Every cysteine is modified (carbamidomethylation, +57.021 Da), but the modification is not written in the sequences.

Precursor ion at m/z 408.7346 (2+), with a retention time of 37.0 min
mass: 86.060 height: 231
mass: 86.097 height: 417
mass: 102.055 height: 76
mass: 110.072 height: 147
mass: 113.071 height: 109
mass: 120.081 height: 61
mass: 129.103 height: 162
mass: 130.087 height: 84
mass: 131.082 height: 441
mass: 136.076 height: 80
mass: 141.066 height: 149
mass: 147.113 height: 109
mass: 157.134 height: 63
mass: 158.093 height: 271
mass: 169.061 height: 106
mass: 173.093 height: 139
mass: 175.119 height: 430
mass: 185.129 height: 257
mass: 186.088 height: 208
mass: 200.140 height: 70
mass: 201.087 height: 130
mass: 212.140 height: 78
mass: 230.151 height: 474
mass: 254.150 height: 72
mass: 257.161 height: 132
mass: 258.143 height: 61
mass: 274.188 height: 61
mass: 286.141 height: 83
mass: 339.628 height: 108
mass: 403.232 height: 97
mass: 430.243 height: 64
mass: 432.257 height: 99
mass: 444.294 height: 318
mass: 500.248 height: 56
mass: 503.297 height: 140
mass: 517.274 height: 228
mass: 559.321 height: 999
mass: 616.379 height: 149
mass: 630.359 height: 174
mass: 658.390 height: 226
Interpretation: AELASAVR (prob. 99%)
Mods: none
Formula: C34H61N11O12
Precursor mass error: +5.5 ppm
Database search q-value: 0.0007
Precursor neutral mass: 815.455 Da
Order taken from the database: A1-E2, S5-A6
Assignments: 86.097 L/I immonium | 102.055 E immonium | 158.093 y1-NH3 | 173.093 a2 | 175.119 y1 | 201.087 b2 | 257.161 y2-NH3 | 258.143 int. SAV | 274.188 y2 | 432.257 y4 | 503.297 y5 | 616.379 y6

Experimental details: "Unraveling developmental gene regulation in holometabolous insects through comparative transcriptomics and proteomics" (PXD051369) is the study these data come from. The sample comes from Bombyx mori. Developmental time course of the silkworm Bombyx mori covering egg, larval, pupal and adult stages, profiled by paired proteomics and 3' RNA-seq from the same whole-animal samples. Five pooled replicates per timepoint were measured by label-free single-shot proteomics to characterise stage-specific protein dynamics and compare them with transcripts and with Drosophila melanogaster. The protein sample was treated with trypsin for digestion. Mass spectrometer Orbitrap Exploris 480, fragmentation HCD.